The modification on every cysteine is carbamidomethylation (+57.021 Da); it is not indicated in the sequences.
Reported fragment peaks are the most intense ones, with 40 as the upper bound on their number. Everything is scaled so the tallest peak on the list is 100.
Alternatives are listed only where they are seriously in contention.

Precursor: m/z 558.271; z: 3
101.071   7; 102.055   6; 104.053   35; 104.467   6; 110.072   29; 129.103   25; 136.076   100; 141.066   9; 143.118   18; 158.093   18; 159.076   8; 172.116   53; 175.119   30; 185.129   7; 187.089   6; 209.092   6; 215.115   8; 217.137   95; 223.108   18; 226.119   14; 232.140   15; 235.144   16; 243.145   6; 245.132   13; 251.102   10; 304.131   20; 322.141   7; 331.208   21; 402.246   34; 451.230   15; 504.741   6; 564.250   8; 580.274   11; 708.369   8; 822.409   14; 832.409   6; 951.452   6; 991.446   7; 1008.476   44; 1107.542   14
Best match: MIASYVGENKEFER - 0.99
PTMs: none
Chemical formula: C73H113N19O24S
Calculated mass: 1671.7927 Da
Matched intensity: 67%
Bond coverage: 9 of 13
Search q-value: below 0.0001
Observed mass: 1671.791 Da
Order not fixed by the main ion series: M1-I2, A3-Y5, F12-E13
Marked peaks:
101.071   7 = ?; 102.055   6 = E immonium; 104.053   35 = M immonium; 104.467   6 = ?; 110.072   29 = ?; 129.103   25 = ?; 136.076   100 = Y immonium; 141.066   9 = int AS-H2O; 143.118   18 = ?; 158.093   18 = y1-NH3; 159.076   8 = int AS; 172.116   53 = ?; 175.119   30 = y1; 185.129   7 = int IA; 187.089   6 = ?; 209.092   6 = ?; 215.115   8 = ?; 217.137   95 = a2; 223.108   18 = int SY-CO; 226.119   14 = y3++; 232.140   15 = ?; 235.144   16 = ?; 243.145   6 = int NK; 245.132   13 = b2; 251.102   10 = int SY; 304.131   20 = int ASY-H2O; 322.141   7 = int ASY; 331.208   21 = ?; 402.246   34 = ?; 451.230   15 = y3; 504.741   6 = y8++; 564.250   8 = ?; 580.274   11 = y4; 708.369   8 = y5; 822.409   14 = y6; 832.409   6 = ?; 951.452   6 = y7; 991.446   7 = y8-NH3; 1008.476   44 = y8; 1107.542   14 = y9

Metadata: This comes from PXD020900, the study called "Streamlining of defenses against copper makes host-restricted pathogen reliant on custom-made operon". The sample comes from Bordetella bronchiseptica. Recorded for this sample: material: cells; medium: Stainer-Scholte medium. Proteolytic enzyme: trypsin. Instrument of acquisition: Q Exactive.